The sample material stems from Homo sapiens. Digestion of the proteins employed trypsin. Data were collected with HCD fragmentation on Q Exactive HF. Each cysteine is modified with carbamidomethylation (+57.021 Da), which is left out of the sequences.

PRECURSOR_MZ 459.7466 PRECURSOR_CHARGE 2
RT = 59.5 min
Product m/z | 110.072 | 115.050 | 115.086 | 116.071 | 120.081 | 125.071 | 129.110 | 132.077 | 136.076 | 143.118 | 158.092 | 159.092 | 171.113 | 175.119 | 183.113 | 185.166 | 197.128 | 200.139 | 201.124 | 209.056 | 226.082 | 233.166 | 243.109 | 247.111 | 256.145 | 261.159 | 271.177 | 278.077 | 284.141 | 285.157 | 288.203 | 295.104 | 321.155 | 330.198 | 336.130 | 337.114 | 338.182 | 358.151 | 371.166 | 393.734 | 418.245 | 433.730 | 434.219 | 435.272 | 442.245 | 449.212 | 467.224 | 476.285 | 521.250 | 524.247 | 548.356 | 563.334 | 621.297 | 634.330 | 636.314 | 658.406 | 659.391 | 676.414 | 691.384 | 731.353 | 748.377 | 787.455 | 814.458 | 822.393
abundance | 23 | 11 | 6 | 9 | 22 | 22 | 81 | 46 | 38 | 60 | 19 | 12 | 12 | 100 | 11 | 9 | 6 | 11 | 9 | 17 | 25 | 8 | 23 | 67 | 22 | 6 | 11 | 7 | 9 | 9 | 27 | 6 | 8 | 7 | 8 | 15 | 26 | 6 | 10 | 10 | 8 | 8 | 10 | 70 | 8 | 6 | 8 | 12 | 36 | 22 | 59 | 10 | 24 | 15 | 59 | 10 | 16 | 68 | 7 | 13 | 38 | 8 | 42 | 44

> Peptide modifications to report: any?
No modification to report.

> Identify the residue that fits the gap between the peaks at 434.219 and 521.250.
Measured gap 87.031 versus residue mass 87.032: a match to serine (S).

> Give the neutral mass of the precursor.
Using (m/z − 1.00728) × 2, the mass is 917.479 Da.

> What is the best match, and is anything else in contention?
GINLSCVR
Probability: 99%

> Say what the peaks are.
175.119 is y1, 143.118 is a2, 748.377 is y6, 521.250 is y4, 158.092 is y1-NH3, 634.330 is y5, 731.353 is y6-NH3, 171.113 is b2, 434.219 is y3, 285.157 is b3
Probable second peptide in the scan: NQQIFLR, charge 2, m/z 459.76; its peaks: 243.109 is b2, 288.203 is y2, 371.166 is b3, 435.272 is y3, 548.356 is y4, 676.414 is y5